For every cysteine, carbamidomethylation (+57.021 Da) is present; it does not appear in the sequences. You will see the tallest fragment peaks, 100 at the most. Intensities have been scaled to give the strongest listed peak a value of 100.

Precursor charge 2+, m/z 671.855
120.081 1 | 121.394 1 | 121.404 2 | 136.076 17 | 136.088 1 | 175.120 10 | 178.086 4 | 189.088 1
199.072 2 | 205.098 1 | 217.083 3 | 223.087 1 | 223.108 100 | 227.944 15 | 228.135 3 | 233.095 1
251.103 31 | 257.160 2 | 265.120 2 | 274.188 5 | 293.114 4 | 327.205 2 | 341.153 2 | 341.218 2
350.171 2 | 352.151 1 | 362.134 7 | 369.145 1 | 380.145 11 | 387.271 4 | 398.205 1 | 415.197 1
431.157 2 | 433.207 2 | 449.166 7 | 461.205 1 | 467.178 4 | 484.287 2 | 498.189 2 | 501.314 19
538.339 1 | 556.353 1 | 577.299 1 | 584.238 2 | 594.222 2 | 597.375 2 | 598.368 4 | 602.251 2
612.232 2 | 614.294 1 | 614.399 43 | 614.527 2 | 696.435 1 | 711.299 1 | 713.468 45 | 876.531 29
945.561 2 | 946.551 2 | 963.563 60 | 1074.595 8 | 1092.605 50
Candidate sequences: {"SYESYVLNIVR": "confident"}
Theoretical neutral mass: 1341.6929 Da
Explained intensity: 90%
Bond coverage: 9 of 10
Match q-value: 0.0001
Neutral mass: 1341.695 Da
Ion assignments: 175.12: y1, 274.19: y2, 387.27: y3, 501.31: y4, 614.40: y5, 713.47: y6, 876.53: y7, 963.56: y8, 1092.61: y9, 251.10: b2, 380.15: b3, 467.18: b4, 257.16: y2-17, 484.29: y4-17, 597.38: y5-17, 696.44: y6-17, 945.56: y8-18, 1074.60: y9-18, 233.10: b2-18, 362.13: b3-18, 449.17: b4-18, 612.23: b5-18, 711.30: b6-18, 223.11: a2, 352.15: a3, 189.09: int ES-28, 199.07: int ES-18, 217.08: int ES, 228.14: int LN, 265.12: int YE-28, 293.11: int YE, 327.21: int VLN, 341.22: int LNI, 350.17: int SYV, 136.08: imm Y

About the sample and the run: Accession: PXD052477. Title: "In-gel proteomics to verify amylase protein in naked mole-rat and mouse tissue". The study covers Mus musculus and Heterocephalus glaber. Conditions of this sample: extract: in-gel tryptic digest. Proteolytic enzyme: trypsin. MS/MS on Orbitrap Exploris 480, fragmentation by HCD.